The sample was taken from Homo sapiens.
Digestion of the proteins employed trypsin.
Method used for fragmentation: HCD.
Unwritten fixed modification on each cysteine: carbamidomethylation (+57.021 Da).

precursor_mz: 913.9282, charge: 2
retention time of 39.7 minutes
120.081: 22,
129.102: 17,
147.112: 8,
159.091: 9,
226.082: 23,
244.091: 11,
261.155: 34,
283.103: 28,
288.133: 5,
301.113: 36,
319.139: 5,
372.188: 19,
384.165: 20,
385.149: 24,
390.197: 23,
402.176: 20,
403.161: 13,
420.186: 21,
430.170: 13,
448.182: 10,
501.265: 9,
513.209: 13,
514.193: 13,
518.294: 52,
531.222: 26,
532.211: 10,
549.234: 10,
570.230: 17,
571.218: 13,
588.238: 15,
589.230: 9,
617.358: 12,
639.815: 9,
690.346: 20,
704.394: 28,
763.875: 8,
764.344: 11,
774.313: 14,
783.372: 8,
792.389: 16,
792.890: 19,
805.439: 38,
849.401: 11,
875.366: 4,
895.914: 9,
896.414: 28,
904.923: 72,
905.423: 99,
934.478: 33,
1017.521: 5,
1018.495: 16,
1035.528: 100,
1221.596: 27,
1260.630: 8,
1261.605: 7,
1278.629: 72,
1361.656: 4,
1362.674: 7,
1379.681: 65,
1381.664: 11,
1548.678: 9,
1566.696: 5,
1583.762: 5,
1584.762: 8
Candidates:
1) ENGFTGWTETSVKENK 99%
Modifications: none
Mass error: -3.5 ppm
Matched intensity: 84%
Cleavages seen: 15 of 15
Protein: Ras-related protein Rab-7L1 (RAB29, O14966)
Location: 145-160
Organism: Homo sapiens
Residues the ladder does not order: none
Peak assignments:
120.081: 22 = F immonium,
129.102: 17 = y1-H2O,
147.112: 8 = y1,
159.091: 9 = W immonium,
226.082: 23 = b2-H2O,
244.091: 11 = b2,
261.155: 34 = y2,
283.103: 28 = b3-H2O,
288.133: 5 = int. WT,
301.113: 36 = b3,
319.139: 5 = int. NGF,
372.188: 19 = y3-H2O,
384.165: 20 = unknown,
385.149: 24 = unknown,
390.197: 23 = y3,
402.176: 20 = unknown,
403.161: 13 = unknown,
420.186: 21 = a4,
430.170: 13 = b4-H2O,
448.182: 10 = b4,
501.265: 9 = y4-NH3,
513.209: 13 = unknown,
514.193: 13 = unknown,
518.294: 52 = y4,
531.222: 26 = b5-H2O,
532.211: 10 = unknown,
549.234: 10 = b5,
570.230: 17 = unknown,
571.218: 13 = unknown,
588.238: 15 = b6-H2O,
589.230: 9 = b6-NH3,
617.358: 12 = y5,
639.815: 9 = y11 2+,
690.346: 20 = y12 2+,
704.394: 28 = y6,
763.875: 8 = y13 2+,
764.344: 11 = unknown,
774.313: 14 = b7-H2O,
783.372: 8 = y14-H2O 2+,
792.389: 16 = y14 2+,
792.890: 19 = y14 2+ isotope,
805.439: 38 = y7,
849.401: 11 = y15 2+,
875.366: 4 = b8-H2O,
895.914: 9 = unknown,
896.414: 28 = unknown,
904.923: 72 = precursor-H2O 2+,
905.423: 99 = precursor-NH3 2+,
934.478: 33 = y8,
1017.521: 5 = y9-H2O,
1018.495: 16 = y9-NH3,
1035.528: 100 = y9,
1221.596: 27 = y10,
1260.630: 8 = y11-H2O,
1261.605: 7 = y11-NH3,
1278.629: 72 = y11,
1361.656: 4 = y12-H2O,
1362.674: 7 = unknown,
1379.681: 65 = y12,
1381.664: 11 = unknown,
1548.678: 9 = b14-H2O,
1566.696: 5 = b14,
1583.762: 5 = y14,
1584.762: 8 = y14 isotope